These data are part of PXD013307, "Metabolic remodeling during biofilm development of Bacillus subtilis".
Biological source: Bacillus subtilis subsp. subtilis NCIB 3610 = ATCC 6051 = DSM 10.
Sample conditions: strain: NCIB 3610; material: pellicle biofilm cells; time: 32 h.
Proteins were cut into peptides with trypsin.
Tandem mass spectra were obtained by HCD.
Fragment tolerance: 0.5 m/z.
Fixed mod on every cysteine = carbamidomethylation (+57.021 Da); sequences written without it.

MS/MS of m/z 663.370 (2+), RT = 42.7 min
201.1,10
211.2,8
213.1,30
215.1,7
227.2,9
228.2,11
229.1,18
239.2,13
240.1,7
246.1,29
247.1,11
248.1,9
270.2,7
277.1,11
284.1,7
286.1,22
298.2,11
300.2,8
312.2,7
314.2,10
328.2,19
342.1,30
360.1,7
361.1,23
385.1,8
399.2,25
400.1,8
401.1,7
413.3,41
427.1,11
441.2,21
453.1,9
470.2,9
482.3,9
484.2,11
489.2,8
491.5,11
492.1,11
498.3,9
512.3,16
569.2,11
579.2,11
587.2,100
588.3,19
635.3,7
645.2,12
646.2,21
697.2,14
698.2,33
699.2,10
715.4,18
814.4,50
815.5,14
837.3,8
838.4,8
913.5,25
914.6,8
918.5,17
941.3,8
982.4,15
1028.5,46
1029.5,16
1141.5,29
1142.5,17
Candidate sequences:
1) ALLDVVQPEDVK | 99%
Mods: none; Formula: C59H100N14O20; Calculated monoisotopic mass: 1324.7238 Da; Cleavages seen: 8 of 11; Neutral mass: 1324.725 Da; Residues the ladder does not order: A1-L2, P8-E9, V11-K12
Ion assignments: 246.1 (y2) | 361.1 (y3) | 587.2 (y5) | 715.4 (y6) | 814.4 (y7) | 913.5 (y8) | 1028.5 (y9) | 1141.5 (y10) | 298.2 (b3) | 413.3 (b4) | 512.3 (b5) | 228.2 (y2-H2O) | 229.1 (y2-NH3) | 270.2 (a3) | 385.1 (a4) | 484.2 (a5) | 588.3 (y5 isotope) | 815.5 (y7 isotope) | 914.6 (y8 isotope) | 1029.5 (y9 isotope) | 1142.5 (y10 isotope)